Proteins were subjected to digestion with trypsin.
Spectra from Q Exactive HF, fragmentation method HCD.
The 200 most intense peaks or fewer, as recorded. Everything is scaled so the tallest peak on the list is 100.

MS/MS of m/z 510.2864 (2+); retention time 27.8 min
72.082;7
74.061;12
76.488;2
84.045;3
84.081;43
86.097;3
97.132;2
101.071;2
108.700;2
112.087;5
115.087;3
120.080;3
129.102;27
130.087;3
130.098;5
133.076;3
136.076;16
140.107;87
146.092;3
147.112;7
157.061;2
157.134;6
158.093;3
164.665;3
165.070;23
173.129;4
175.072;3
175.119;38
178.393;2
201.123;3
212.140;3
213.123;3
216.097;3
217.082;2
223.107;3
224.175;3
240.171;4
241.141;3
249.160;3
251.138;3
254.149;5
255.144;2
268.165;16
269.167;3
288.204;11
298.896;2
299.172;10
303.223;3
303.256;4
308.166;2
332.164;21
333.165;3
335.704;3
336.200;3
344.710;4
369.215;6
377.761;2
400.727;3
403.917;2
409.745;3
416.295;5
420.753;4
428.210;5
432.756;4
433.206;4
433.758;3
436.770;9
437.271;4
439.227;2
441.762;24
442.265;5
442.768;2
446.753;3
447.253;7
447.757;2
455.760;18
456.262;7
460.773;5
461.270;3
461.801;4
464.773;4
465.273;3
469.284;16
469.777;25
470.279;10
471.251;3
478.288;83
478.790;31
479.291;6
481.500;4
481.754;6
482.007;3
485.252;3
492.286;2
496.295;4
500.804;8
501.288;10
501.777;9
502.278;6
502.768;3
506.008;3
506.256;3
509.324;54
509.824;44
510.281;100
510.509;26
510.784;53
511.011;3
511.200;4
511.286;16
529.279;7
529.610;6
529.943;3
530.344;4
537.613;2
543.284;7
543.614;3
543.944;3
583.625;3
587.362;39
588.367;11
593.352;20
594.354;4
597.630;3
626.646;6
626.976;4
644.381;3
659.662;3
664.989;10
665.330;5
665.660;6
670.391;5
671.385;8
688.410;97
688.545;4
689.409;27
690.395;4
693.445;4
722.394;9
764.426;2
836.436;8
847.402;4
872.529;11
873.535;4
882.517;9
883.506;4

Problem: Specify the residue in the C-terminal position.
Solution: R (arginine).

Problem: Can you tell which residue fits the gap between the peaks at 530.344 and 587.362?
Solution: The difference is 57.018, which corresponds to glycine (G), residue mass 57.021.

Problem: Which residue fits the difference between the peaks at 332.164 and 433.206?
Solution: Between the peaks lies a gap of 101.042, matching threonine (T), for which the residue mass is 101.048.

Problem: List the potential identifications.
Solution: M[Oxidation]K[Propionyl]TGNKIR 90%

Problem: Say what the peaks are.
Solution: 175.119 -> y1, 288.204 -> y2, 416.295 -> y3, 530.344 -> y4, 587.362 -> y5, 688.410 -> y6, 344.710 -> y6(2+), 872.529 -> y7, 436.770 -> y7(2+), 332.164 -> b2, 433.206 -> b3, 158.093 -> y1-NH3, 671.385 -> y6-NH3, 335.704 -> y6-H2O(2+), 336.200 -> y6-NH3(2+), 268.165 -> b2-CH4SO, 369.215 -> b3-CH4SO, 478.288 -> precursor-CH4SO(2+), 501.288 -> precursor-H2O(2+), 501.777 -> precursor-NH3(2+), 74.061 -> imm(T), 84.081 -> imm(K-NH3), 86.097 -> imm(L/I), 112.087 -> imm(R-NH3), 269.167 -> b2-CH4SO 13C, 333.165 -> b2 13C, 437.271 -> y7(2+) 13C, 478.790 -> precursor-CH4SO(2+) 13C, 479.291 -> precursor-CH4SO(2+) 13C2, 502.278 -> precursor-NH3(2+) 13C, 588.367 -> y5 13C, 689.409 -> y6 13C, 873.535 -> y7 13C

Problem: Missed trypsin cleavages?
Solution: The number of missed sites is 1: after K6.